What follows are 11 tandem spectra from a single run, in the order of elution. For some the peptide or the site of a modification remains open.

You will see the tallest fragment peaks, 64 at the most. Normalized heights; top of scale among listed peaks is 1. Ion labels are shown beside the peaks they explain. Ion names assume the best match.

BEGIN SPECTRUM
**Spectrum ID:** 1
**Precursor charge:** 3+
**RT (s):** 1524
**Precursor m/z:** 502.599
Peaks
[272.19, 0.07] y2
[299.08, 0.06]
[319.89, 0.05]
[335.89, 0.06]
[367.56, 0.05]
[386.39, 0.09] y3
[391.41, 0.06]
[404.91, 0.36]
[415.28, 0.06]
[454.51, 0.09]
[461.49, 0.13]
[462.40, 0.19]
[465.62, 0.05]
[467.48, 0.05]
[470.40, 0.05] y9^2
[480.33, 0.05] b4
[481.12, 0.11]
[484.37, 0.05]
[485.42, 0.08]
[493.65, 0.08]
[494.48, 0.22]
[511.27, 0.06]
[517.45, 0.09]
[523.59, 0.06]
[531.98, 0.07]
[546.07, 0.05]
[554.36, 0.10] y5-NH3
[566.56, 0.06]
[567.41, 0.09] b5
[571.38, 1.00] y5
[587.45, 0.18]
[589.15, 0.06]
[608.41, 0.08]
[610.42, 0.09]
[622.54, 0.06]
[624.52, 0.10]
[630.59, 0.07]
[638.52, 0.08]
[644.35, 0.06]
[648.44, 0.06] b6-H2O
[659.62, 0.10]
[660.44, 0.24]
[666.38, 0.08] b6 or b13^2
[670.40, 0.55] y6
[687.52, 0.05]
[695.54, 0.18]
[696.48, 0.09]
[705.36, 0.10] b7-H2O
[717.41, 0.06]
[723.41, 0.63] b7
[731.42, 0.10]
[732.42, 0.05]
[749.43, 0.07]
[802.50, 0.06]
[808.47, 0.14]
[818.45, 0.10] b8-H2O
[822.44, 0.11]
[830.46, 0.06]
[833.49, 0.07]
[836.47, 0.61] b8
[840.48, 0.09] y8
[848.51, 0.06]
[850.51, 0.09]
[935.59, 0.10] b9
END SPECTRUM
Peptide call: LDGH[Carbamidomethyl]SVGIVANNPR [35%] / [Carbamidomethyl]-LDGHSVGIVANNPR [20%] / LD[Carbamidomethyl]GHSVGIVANNPR [20%]
Observed mass: 1504.775 Da

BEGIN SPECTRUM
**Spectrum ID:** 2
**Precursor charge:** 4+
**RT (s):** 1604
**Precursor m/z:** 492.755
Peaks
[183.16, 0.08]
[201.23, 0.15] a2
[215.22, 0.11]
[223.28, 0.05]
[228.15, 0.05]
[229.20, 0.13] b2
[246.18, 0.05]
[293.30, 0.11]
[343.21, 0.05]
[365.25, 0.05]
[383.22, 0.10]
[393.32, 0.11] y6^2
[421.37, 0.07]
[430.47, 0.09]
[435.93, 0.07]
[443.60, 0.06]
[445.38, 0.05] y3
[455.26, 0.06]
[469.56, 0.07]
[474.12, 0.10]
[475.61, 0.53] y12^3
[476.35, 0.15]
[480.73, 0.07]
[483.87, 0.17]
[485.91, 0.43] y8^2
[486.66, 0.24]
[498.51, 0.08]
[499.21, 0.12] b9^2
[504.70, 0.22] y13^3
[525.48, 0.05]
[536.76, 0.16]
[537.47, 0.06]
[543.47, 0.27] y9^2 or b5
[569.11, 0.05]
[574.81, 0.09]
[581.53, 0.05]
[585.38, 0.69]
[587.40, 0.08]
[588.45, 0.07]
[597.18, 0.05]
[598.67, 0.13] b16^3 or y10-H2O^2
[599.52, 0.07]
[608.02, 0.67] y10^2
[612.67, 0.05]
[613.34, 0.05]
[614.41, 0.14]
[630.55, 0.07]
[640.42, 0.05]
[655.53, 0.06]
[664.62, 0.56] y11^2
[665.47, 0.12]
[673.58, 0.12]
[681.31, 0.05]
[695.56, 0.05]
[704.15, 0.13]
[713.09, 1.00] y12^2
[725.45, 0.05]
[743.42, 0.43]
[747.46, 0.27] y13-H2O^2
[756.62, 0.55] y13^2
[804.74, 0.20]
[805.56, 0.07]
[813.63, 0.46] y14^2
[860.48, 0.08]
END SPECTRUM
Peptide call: LDLNSPIEDGKPQDNRR as its M+1 isotope [99%]
Modifications: none | Bonds covered: 9 of 16 | Observed mass: 1966.991 Da (M+1 peak) | Residues whose order the peaks leave open: L1-D2, E8-D9, G10-K11, P12-D14, N15-R17

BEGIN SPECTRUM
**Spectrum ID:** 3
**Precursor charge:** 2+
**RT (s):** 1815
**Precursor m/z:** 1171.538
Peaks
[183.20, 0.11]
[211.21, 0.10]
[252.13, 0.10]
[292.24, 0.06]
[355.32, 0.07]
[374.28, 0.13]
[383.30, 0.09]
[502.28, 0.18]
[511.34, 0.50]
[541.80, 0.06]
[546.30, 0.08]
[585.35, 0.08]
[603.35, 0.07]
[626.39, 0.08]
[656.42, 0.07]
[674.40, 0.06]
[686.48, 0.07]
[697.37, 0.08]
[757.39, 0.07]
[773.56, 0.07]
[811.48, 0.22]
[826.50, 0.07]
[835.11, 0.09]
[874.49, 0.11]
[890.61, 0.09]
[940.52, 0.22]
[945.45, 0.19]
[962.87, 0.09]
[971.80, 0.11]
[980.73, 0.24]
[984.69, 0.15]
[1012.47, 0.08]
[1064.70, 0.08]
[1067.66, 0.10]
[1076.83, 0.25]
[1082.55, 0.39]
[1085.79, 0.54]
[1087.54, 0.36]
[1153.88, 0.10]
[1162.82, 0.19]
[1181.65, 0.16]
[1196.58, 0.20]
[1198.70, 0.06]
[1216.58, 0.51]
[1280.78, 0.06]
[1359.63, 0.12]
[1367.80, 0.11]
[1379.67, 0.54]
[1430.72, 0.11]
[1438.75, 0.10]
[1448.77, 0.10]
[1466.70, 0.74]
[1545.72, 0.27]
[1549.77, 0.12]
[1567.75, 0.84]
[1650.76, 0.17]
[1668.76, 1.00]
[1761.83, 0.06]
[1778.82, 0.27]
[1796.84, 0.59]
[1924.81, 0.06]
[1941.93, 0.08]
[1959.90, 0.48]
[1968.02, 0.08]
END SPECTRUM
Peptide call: not identified
Observed mass: 2341.061 Da

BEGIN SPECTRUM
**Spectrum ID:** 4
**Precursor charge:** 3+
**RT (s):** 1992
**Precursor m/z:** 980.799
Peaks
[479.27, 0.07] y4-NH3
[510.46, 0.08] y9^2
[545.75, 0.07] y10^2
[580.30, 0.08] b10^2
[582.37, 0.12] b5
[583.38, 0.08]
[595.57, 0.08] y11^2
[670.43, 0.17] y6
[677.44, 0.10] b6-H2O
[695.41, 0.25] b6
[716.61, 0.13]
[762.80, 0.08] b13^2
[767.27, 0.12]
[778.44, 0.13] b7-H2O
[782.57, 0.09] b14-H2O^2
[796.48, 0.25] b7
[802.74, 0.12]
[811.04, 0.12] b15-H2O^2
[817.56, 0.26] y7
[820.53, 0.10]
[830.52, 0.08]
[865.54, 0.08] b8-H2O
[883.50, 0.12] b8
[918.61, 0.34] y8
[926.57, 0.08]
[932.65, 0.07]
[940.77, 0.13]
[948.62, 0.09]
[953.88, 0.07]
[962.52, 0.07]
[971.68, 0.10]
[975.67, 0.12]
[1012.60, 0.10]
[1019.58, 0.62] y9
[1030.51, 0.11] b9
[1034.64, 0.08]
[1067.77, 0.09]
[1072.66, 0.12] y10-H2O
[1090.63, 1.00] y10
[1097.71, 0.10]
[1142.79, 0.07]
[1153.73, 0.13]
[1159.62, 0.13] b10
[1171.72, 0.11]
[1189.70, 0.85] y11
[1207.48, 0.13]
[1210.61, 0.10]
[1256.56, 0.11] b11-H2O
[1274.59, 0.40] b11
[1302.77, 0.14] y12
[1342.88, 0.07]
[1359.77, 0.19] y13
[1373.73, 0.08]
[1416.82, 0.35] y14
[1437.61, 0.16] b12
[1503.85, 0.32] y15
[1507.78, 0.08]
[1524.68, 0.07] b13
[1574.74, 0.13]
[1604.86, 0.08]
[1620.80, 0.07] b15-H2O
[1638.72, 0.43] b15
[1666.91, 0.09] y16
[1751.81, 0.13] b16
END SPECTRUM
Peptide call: HVEDTLTSM[Oxidation]EDYSGGIVATTFSSHIAR [90%]
Modifications: oxidation on M9 | Bonds covered: 17 of 26 | Observed mass: 2939.375 Da | Residues whose order the peaks leave open: H1-T5, S22-R27

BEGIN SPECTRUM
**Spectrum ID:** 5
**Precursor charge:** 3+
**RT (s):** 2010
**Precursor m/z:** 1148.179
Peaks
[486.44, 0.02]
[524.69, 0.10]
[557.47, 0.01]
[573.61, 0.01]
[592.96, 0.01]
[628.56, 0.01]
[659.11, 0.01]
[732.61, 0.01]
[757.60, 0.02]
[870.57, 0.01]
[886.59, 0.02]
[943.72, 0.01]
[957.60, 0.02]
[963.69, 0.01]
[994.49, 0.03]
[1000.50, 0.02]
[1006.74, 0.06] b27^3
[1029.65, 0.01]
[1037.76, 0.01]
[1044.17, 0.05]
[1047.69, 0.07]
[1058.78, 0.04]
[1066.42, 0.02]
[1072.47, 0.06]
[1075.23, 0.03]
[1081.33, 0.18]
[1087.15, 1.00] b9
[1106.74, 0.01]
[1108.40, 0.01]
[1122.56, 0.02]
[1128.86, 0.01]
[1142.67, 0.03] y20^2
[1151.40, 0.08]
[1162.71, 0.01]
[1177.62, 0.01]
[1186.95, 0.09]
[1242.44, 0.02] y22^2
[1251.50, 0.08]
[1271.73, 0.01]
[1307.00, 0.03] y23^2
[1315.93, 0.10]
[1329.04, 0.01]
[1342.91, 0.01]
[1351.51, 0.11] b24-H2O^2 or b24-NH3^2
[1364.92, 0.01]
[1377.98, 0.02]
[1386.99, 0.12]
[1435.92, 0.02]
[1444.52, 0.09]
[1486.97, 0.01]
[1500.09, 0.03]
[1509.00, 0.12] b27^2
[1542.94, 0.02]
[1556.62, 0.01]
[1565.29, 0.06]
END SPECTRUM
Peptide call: DAKERDDQEALDAIQEEQMEAMGDQLGMFK as its M+1 isotope [70%]
Observed mass: 3441.515 Da (M+1 peak)

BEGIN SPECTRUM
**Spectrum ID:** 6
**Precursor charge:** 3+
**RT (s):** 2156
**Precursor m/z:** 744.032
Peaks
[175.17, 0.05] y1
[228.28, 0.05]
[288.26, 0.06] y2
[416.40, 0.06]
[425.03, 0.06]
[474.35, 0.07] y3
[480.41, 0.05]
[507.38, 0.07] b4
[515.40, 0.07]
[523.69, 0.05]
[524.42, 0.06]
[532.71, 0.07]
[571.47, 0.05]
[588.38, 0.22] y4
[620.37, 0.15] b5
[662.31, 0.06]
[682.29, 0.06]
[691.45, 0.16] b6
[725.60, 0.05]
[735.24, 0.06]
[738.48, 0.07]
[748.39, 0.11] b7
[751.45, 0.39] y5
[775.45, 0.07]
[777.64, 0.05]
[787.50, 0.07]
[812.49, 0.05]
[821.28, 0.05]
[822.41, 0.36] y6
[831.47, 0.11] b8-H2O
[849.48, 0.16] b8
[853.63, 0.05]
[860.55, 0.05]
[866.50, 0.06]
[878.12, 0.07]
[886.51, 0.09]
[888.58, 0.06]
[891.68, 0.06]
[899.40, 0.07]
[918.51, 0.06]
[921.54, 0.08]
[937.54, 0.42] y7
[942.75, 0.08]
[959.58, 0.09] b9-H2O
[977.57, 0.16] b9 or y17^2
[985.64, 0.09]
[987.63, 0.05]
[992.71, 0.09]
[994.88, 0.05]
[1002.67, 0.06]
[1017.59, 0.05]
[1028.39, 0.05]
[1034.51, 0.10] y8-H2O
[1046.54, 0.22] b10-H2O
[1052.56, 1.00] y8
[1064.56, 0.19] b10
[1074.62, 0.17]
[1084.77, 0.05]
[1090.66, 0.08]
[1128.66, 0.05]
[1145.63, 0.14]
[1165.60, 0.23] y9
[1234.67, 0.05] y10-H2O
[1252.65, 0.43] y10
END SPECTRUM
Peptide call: KFAC[Carbamidomethyl]IAGTQSLDDAYNWIR as its M+1 isotope [99%]
Modifications: carbamidomethylation on C4 | Bonds covered: 15 of 18 | Observed mass: 2229.074 Da (M+1 peak) | Residues whose order the peaks leave open: K1-C4

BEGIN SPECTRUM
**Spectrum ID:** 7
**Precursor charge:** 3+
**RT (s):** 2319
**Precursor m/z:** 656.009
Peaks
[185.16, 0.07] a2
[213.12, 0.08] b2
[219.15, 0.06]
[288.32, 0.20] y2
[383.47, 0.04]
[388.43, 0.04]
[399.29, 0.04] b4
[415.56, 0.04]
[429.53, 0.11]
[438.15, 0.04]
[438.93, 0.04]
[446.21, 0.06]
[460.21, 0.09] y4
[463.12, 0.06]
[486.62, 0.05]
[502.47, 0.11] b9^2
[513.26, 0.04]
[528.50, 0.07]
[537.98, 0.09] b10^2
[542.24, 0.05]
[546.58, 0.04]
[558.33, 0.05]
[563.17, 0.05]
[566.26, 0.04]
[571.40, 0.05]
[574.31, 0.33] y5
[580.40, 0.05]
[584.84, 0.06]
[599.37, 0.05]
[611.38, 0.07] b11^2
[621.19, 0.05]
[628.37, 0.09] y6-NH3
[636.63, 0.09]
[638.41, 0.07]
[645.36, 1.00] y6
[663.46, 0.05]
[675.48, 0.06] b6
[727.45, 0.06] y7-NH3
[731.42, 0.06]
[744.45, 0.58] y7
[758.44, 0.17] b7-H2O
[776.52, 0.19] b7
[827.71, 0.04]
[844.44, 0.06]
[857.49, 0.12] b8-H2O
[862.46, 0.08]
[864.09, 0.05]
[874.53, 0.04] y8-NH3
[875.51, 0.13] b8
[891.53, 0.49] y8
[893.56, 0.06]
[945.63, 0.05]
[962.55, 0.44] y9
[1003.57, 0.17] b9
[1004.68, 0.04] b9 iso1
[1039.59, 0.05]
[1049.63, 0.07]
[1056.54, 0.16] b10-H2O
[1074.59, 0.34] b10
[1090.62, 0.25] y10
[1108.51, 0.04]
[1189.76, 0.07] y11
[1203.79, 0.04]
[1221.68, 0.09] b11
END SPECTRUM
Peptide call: LVGEEFTVQAFVANGDLR as its M+1 isotope [99%]
Modifications: none | Bonds covered: 12 of 17 | Observed mass: 1965.005 Da (M+1 peak) | Residues whose order the peaks leave open: L1-V2, G3-E4, E5-F6, G15-D16, L17-R18

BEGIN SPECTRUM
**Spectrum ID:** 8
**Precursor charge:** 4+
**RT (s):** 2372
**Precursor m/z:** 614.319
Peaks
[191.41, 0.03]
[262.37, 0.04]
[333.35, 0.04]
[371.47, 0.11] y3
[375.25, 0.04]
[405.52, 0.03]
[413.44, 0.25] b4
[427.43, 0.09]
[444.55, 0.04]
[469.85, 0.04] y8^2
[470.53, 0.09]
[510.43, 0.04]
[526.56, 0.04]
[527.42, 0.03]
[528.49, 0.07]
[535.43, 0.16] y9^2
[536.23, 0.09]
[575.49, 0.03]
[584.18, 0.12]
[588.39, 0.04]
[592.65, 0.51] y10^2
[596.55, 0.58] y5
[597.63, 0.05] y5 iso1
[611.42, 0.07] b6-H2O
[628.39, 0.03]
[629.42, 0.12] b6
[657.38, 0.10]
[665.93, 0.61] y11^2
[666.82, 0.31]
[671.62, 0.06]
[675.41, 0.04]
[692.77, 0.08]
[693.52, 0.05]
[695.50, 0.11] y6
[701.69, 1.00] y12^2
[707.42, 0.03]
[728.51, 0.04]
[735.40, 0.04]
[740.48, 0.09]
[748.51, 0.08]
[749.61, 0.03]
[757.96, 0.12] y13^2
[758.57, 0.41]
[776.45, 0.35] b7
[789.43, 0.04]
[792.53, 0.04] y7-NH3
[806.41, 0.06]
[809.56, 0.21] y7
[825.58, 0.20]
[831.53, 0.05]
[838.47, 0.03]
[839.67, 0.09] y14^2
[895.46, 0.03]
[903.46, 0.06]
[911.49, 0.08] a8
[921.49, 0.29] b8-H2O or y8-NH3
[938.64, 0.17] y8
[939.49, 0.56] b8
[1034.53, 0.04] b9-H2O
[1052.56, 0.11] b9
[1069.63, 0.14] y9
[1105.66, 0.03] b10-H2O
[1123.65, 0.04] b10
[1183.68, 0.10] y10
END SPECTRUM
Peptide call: TPTIDTFYIAFNMENVPKPVR as its M+1 isotope [99%]
Modifications: none | Bonds covered: 13 of 20 | Observed mass: 2453.247 Da (M+1 peak) | Residues whose order the peaks leave open: T1-I4, D5-T6, P17-K18, P19-R21

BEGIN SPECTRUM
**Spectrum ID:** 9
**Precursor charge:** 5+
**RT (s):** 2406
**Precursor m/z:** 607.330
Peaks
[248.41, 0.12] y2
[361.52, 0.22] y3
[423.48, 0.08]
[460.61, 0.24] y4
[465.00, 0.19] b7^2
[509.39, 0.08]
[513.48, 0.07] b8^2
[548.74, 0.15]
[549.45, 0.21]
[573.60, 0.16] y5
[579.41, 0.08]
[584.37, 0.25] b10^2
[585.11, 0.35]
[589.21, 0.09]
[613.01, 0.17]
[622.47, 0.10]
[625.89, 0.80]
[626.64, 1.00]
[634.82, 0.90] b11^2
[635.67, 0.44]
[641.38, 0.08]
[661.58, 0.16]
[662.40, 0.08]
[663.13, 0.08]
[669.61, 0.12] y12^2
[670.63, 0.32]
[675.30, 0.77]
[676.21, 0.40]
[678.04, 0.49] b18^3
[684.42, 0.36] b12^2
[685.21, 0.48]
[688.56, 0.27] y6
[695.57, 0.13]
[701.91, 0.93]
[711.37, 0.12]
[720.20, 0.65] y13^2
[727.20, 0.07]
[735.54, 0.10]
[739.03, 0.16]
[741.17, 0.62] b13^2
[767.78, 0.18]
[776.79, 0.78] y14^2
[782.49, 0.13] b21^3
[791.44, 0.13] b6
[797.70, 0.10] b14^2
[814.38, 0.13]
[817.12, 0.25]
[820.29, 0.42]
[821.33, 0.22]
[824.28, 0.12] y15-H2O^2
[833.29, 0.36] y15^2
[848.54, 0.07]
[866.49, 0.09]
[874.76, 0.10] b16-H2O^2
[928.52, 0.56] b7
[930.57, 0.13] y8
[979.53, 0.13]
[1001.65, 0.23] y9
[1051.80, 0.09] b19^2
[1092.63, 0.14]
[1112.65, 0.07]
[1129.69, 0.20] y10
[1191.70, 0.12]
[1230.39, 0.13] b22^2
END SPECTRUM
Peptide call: VRENYEHPAATVLLTAHQALEDLVLTK as its M+1 isotope [99%]
Modifications: none | Bonds covered: 17 of 26 | Observed mass: 3031.614 Da (M+1 peak) | Residues whose order the peaks leave open: V1-E6, A16-H17, L20-E21, T26-K27

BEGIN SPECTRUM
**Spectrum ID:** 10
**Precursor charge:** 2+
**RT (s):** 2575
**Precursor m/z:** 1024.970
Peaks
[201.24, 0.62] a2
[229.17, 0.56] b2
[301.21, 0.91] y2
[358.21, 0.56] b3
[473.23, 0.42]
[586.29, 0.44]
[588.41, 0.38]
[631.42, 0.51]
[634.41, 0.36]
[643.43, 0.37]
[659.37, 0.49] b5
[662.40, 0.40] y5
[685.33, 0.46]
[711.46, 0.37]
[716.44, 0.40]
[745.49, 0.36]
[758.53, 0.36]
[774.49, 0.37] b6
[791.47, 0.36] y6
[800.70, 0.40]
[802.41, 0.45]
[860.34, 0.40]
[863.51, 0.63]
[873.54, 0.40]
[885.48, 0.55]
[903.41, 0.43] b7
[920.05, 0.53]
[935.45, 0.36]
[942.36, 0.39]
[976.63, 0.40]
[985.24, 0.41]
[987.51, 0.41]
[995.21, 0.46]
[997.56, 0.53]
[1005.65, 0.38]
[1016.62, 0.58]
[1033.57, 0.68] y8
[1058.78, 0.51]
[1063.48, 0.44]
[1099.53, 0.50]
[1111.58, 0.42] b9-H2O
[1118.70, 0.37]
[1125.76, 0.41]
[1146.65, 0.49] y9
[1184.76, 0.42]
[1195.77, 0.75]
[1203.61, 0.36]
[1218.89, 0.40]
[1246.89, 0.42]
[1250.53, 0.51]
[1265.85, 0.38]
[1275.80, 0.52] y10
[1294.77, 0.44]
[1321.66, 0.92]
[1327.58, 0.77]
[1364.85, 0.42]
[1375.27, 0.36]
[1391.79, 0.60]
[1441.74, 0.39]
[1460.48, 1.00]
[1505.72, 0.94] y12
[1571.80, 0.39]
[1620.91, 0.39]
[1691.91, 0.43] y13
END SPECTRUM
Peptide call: DLEWDDELLEEFDVPK[Carbamidomethyl] [25%] / DLEWDDELLEEFD[Carbamidomethyl]VPK [20%]
Observed mass: 2047.925 Da

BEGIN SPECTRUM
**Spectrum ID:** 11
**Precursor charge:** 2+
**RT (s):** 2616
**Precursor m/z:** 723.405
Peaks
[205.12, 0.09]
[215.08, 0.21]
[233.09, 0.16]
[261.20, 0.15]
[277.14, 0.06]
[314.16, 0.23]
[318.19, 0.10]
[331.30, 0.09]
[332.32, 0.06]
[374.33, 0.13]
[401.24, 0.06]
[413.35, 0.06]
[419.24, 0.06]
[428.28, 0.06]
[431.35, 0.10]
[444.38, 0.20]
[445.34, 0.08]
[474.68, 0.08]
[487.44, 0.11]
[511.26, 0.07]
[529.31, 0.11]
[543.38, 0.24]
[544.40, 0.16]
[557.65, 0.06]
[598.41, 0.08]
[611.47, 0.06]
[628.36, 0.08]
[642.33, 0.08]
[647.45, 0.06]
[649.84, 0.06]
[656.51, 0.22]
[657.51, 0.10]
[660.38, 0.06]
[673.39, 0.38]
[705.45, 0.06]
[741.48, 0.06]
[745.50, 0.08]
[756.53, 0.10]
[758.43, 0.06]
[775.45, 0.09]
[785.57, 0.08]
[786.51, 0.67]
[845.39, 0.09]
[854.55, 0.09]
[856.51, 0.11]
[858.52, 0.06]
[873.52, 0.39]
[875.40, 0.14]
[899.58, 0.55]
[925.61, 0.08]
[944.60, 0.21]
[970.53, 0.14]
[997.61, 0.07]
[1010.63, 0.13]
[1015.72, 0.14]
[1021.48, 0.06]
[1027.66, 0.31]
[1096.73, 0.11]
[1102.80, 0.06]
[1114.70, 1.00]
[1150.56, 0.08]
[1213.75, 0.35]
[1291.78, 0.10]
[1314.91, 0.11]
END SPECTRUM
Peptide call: unknown
Observed mass: 1444.795 Da

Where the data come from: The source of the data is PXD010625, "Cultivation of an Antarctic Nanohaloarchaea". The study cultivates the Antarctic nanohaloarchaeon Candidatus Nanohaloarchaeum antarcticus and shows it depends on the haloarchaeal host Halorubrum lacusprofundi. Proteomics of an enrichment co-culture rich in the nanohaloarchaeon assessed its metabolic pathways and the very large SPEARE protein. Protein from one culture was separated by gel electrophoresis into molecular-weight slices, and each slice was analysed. Experimental condition: run type: fraction series; organism: Candidatus Nanohaloarchaeum antarcticus with Halorubrum lacusprofundi (enrichment co-culture); material: cells (whole cell protein extract); extract: SDS-PAGE gel slice, in-gel trypsin digest; fraction: gel slice 52-95 kDa. For digestion, trypsin was used. For these measurements the instrument was Orbitrap Fusion Lumos. Fragments were measured at unit resolution, so match them within 0.5 m/z.